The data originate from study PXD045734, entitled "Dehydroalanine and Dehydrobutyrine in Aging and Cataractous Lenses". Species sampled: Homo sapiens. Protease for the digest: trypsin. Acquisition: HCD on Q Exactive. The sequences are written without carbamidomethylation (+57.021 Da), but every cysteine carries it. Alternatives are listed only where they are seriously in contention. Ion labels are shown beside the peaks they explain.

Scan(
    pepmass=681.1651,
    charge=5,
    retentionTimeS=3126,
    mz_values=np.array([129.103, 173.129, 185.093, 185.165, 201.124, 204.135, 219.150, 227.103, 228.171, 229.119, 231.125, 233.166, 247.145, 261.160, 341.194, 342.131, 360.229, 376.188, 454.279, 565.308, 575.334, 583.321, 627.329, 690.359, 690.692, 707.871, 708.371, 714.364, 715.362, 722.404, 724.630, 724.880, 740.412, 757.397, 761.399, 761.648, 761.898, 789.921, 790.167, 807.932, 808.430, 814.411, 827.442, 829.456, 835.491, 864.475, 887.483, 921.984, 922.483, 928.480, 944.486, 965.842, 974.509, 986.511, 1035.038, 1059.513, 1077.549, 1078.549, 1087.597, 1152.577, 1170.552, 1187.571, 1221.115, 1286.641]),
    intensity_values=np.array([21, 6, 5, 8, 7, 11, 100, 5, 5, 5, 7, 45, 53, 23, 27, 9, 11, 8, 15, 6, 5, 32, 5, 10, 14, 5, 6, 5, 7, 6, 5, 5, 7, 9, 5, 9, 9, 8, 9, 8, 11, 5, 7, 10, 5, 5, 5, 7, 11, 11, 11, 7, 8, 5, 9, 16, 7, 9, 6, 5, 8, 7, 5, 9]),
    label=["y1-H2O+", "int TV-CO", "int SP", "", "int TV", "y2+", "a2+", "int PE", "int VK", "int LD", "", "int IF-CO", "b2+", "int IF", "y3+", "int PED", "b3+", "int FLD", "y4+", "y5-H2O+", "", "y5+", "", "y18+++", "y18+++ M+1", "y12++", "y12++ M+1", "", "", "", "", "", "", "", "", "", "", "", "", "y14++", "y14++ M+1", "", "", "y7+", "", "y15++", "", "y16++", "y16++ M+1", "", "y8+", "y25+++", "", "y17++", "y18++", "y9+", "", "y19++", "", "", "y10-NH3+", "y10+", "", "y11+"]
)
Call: FVIFLDVKHFSPEDLTVKVQDDFVEIHGK, high, 99%
Chemical formula: C160H241N37O45; Monoisotopic mass: 3400.7707 Da; Mass error: +5.4 ppm; Share of listed intensity explained: 76%; Bonds covered: 19 of 28; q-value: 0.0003; Taxon: Homo sapiens; Observed mass: 3400.789 Da; Stretches of unproven order: F1-V2, L5-F10, T16-V17, F23-V24, G28-K29